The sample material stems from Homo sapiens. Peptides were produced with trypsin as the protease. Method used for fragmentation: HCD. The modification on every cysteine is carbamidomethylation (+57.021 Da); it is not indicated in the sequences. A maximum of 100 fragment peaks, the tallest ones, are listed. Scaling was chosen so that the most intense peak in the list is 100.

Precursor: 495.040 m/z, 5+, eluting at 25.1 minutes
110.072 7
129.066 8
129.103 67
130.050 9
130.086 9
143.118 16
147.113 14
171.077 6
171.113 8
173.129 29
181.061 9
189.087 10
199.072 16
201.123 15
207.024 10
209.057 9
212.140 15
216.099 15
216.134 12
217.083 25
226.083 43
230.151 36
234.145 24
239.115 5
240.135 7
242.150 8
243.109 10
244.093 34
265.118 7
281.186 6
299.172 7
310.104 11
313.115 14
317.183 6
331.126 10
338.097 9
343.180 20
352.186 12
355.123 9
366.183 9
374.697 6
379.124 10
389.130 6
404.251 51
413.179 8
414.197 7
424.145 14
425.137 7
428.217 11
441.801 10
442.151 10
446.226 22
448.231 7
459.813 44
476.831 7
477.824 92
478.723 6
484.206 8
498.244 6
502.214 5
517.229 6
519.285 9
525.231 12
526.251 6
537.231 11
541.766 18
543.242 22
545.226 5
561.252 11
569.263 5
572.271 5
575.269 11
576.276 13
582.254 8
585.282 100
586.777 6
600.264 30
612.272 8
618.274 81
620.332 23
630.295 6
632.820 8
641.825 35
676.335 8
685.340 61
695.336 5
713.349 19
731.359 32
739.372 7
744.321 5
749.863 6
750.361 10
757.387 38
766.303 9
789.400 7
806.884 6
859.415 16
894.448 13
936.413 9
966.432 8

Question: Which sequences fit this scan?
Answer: TKSEN[+0.9840]GLQNESLSSTHHTDGLSK
Confidence in the match: 0.99

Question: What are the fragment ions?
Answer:
147.11  y1
234.15  y2
404.25  y4
620.33  y6
757.39  y7
894.45  y8
541.77  y10 2+
585.28  y11 2+
641.83  y12 2+
428.22  y12 3+
685.34  y13 2+
749.86  y14 2+
806.88  y15 2+
230.15  b2
317.18  b3
446.23  b4
561.25  b5
618.27  b6
731.36  b7
366.18  b7 2+
859.42  b8
695.34  b13 2+
572.27  b16 3+
129.10  y1-H2O
130.09  y1-NH3
216.13  y2-H2O
739.37  y7-H2O
576.28  y11-H2O 2+
632.82  y12-H2O 2+
676.34  y13-H2O 2+
212.14  b2-H2O
299.17  b3-H2O
543.24  b5-H2O
600.26  b6-H2O
713.35  b7-H2O
478.72  b9-NH3 2+
143.12  int(GL-CO)
171.08  int(ST-H2O)
171.11  int(GL)
173.13  int(SL-CO)
189.09  int(ST)
199.07  int(SE-H2O)
201.12  int(SL)
216.10  int(NE-CO)
217.08  int(SE)
226.08  int(NE-H2O)
239.12  int(TH)
242.15  int(LQ)
243.11  int(QN)
244.09  int(NE)
313.12  int(NES-H2O)
331.13  int(NES)
389.13  int(SEN[+0.9840]G)
413.18  int(SSTH)
414.20  int(N[+0.9840]GLQ)
110.07  H immonium
750.36  y14 2+ 13C

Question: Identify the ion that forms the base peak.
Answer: mz=585.282; ion=y11 2+; description=the last 11 residues (SSTHHTDGLSK), charge 2+